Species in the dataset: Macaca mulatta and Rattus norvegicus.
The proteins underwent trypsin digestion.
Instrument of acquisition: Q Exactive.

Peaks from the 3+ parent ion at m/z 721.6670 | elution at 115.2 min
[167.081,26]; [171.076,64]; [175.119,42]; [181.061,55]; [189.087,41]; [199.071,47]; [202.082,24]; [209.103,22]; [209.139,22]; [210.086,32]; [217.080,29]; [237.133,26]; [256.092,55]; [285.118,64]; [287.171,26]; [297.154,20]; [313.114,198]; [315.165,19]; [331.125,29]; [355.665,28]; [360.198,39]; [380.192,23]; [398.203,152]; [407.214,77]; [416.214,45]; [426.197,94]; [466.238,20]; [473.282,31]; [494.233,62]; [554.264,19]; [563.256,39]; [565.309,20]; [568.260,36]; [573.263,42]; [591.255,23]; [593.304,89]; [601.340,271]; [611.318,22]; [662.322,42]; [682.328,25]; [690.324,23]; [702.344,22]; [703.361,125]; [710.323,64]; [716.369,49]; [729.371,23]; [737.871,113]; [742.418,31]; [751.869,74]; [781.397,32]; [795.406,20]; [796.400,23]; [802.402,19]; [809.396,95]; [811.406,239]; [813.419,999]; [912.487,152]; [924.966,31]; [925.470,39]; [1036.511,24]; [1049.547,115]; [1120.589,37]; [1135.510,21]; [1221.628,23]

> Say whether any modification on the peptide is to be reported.
Yes, the peptide has phosphorylation on S7.

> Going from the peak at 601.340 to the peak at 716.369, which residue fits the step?
Here the gap is 115.029, a match for aspartate (D) with its residue mass of 115.027.

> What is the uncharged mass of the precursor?
2161.979 Da, calculated as (m/z − 1.00728) × 3.

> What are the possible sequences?
#1 ESGGLFS[Phospho]PSTAHVPDGALGQR (near certain, 99%)

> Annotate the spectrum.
{"175.119": "y1", "360.198": "y3", "473.282": "y4", "601.340": "y6", "716.369": "y7", "813.419": "y8", "407.214": "y8++", "912.487": "y9", "1049.547": "y10", "1120.589": "y11", "1221.628": "y12", "611.318": "y12++", "703.361": "y14++", "217.080": "b2", "331.125": "b4", "795.406": "y8-H2O", "796.400": "y8-NH3", "737.871": "y15-H3PO4++", "811.406": "y16-H3PO4++", "924.966": "y19-H3PO4++", "199.071": "b2-H2O", "256.092": "b3-H2O", "313.114": "b4-H2O", "426.197": "b5-H2O", "573.263": "b6-H2O", "189.087": "a2", "202.082": "int. SGG", "209.103": "int. AH", "209.139": "int. HV-CO", "237.133": "int. HV", "315.165": "int. SGGL", "494.233": "int. PSTAH", "593.304": "int. PSTAHV", "925.470": "y19-H3PO4++ iso1"}

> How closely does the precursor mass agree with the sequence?
Referenced to the computed m/z of 721.6671, the error is -0.1 ppm.

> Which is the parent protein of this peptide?
Tankyrase 1 binding protein 1 (TNKS1BP1, F7E0V9, Macaca mulatta), residues 1025 to 1045; it is shared, with other genes numbering 1.

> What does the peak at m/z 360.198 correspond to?
The ion observed at m/z 360.198 is y3. It represents the last 3 residues (GQR), charge 1+.

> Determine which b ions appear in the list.
b2 and b4.